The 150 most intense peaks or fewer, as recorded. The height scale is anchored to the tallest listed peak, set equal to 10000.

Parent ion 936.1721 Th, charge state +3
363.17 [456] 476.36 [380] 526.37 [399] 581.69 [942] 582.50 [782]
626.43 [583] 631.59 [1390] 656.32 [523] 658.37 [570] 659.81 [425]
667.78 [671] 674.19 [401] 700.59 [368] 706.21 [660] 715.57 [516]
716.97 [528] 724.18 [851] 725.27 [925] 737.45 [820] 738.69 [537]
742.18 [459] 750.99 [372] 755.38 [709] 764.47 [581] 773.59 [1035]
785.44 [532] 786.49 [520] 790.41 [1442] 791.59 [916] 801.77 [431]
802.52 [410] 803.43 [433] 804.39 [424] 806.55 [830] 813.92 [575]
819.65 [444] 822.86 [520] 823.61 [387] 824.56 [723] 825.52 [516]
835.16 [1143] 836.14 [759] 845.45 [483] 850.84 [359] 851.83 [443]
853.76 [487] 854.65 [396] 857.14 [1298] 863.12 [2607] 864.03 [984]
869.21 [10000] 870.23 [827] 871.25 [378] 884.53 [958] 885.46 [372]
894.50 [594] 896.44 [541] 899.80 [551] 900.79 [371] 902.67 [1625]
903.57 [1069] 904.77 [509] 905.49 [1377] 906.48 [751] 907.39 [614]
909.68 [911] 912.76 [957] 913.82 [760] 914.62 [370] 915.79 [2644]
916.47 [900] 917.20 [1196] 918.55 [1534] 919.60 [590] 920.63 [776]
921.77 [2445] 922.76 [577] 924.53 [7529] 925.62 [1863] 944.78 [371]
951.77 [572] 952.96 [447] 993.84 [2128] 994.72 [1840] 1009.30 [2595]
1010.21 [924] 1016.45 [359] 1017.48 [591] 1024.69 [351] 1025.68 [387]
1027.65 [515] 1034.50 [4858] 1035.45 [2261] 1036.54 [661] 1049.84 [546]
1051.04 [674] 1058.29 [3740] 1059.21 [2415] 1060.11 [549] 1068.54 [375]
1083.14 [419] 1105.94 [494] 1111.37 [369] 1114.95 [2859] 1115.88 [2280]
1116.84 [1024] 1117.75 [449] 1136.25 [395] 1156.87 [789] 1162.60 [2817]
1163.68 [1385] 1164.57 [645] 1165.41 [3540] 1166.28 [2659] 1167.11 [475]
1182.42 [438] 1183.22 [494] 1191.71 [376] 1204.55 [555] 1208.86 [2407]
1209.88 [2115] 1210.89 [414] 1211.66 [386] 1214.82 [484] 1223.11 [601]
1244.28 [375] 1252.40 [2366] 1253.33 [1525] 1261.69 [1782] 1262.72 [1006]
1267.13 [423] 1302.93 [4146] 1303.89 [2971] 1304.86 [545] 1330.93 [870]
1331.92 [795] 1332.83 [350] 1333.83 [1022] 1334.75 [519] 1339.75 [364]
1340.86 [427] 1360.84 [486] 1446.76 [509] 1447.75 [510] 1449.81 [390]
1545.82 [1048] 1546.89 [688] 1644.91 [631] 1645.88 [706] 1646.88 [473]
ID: TTTSSTLEVGKVELVVKEDTNVLSEK (very high)
Molecular formula: C120H208N30O46
Error: +3.1 ppm
Matched intensity: 42%
Backbone bonds with an ion: 18 of 25
What each peak is: 476.36 (y4), 790.41 (y7), 905.49 (y8), 1034.50 (y9), 1162.60 (y10), 1261.69 (y11), 631.59 (y11^2), 1360.84 (y12), 737.45 (y13^2), 915.79 (y16^2), 993.84 (y18^2), 1058.29 (y19^2), 1114.95 (y20^2), 1165.41 (y21^2), 1208.86 (y22^2), 1252.40 (y23^2), 1302.93 (y24^2), 869.21 (y24^3), 1204.55 (b12), 1333.83 (b13), 1446.76 (b14), 724.18 (b14^2), 1545.82 (b15), 773.59 (b15^2), 1644.91 (b16), 1009.30 (b19^2), 1330.93 (b25^2), 791.59 (y7 13C), 906.48 (y8 13C), 1035.45 (y9 13C), 1163.68 (y10 13C), 1262.72 (y11 13C), 1334.75 (b13 13C), 1447.75 (b14 13C), 1546.89 (b15 13C), 1645.88 (b16 13C)

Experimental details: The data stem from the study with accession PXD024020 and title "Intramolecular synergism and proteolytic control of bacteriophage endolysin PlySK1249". The study's record names Streptococcus agalactiae FSL S3-026 and Streptococcus dysgalactiae subsp. equisimilis SK1249. Cleavage enzyme: trypsin. Expect fragment mass errors of up to 0.5 m/z.